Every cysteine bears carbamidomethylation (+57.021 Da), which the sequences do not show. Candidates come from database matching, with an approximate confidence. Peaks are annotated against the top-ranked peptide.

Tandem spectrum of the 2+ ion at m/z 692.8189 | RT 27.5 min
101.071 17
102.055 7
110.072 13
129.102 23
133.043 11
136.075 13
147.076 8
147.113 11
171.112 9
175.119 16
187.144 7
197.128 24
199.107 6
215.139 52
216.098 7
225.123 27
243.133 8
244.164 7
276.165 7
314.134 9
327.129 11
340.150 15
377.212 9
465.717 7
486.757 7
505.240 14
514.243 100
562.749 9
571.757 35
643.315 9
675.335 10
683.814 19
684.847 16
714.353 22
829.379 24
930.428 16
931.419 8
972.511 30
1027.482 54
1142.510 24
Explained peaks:
175.12: y1 +R
276.17: y2 +T
377.21: y3 +T
643.32: y5 +EH
714.35: y6 +A
829.38: y7 +D
930.43: y8 +T
465.72: y8++
1027.48: y9 +P
514.24: y9++
1142.51: y10 +D
571.76: y10++
243.13: b2 +EI
505.24: y9-H2O++
562.75: y10-H2O++
225.12: b2-H2O
340.15: b3-H2O
102.06: a1
215.14: a2
683.81: prec-H2O++
171.11: internal PT-CO
199.11: internal PT
314.13: internal DPT
110.07: imm H
Rank 1: EIDPTDAEHTTR
Certainty: confident
Alternative assignments: none
Calculated monoisotopic mass: 1383.6266 Da; Share of listed intensity explained: 71%; Bonds covered: 9 of 11; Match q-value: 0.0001; Organism: Giardia intestinalis; Measured neutral mass: 1383.623 Da; Stretches of unproven order: E1-I2, E8-H9

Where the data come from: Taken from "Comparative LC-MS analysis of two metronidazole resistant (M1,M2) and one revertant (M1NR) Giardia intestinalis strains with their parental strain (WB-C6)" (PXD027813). In terms of species, the sample is from Giardia lamblia ATCC 50803. Recorded for this sample: material: trophozoite cells; medium: TYI-S-33; strain: WB-C6; genotype: parental, metronidazole sensitive. The protease used was trypsin. Acquisition details: instrument Q Exactive Plus, fragmentation HCD.